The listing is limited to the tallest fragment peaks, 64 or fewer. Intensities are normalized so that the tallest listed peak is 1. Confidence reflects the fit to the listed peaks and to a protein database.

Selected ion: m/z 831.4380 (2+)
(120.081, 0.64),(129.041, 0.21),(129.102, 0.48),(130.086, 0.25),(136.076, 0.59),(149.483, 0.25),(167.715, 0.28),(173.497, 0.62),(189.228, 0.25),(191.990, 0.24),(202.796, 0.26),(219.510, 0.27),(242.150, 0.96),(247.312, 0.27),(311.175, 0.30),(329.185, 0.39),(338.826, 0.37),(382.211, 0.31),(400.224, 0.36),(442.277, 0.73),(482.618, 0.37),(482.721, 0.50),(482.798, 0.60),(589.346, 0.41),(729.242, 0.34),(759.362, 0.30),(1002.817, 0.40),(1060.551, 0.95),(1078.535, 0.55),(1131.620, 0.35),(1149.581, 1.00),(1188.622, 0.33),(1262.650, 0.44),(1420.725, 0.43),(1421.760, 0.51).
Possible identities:
1. IQSAIAC(cm)TNIFPLGR: 0.99
Modified residues: carboxymethylation on C7 | Monoisotopic mass: 1660.8607 Da | Error: +0.5 ppm | Explained intensity: 42% | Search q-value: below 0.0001 | From protein: Bromodomain adjacent to zinc finger domain protein 1A (BAZ1A, Q9NRL2) | Position in protein: 793-807 | Protein's organism: Homo sapiens | Observed mass: 1660.861 Da | Order not shown by the fragments: I1-Q2, C7-I10, P12-R15
Annotation: 1149.581 y10 | 242.150 b2 | 442.277 y4 | 120.081 imm F | 1078.535 y9 | 1262.650 y11 | 1420.725 y13 | 589.346 y5 | 329.185 b3 | 400.224 b4 | 382.211 b4-H2O | 311.175 b3-H2O

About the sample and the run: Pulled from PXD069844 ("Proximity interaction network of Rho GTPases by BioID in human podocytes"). Sample origin: Homo sapiens. Doxycycline-induced BirA-Rho GTPase, 50 uM biotin 16 h, RIPA lysis, streptavidin pulldown, gel stacking band, trypsin digestion, nanoLC 3 h gradient, Orbitrap Fusion HCD, Mascot search. Sample conditions: material: immortalized podocytes, streptavidin pulldown; treatment: BioID bait Cdc42; genotype: wild type. Digestion was done with trypsin. The instrument used was Orbitrap Fusion.